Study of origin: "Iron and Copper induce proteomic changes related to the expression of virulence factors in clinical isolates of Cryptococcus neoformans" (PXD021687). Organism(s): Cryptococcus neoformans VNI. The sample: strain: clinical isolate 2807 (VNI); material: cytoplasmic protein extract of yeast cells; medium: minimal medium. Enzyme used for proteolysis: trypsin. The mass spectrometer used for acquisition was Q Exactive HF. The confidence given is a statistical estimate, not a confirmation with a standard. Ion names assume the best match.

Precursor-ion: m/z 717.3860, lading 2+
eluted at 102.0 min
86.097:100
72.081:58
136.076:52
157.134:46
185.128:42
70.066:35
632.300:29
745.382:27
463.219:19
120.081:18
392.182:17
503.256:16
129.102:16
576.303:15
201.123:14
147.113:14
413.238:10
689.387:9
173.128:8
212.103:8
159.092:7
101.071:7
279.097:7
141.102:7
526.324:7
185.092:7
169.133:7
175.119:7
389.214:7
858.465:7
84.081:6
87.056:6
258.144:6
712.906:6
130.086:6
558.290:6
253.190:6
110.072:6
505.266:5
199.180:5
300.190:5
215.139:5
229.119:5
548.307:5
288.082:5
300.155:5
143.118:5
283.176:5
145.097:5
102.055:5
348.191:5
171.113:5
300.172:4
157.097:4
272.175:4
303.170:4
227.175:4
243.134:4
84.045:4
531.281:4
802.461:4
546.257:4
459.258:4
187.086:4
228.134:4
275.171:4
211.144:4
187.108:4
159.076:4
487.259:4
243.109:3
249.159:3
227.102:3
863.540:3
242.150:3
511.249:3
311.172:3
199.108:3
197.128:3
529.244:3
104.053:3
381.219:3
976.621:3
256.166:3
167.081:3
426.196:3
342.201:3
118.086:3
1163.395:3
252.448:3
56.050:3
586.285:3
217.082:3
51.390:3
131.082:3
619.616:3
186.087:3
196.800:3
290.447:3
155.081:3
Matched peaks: y6 at 505.266 | y7 +A at 576.303 | y8 +L at 689.387 | y9 +I at 802.461 | b2 +LG at 171.113 | b3 +A at 242.150 | b6 +M[Oxidation]DK at 632.300 | b7 +I at 745.382 | b8 +L at 858.465 | y3-H2O at 186.087 | y6-H2O at 487.259 | y7-H2O at 558.290 | a2 at 143.118 | internal-LGG at 228.134 | immonium K-NH3 at 84.081 | immonium L/I at 86.097 | immonium M at 104.053
Match: LGAM[Oxidation]DKILASTLGGA (speculative)
Observed mass: 1432.757 Da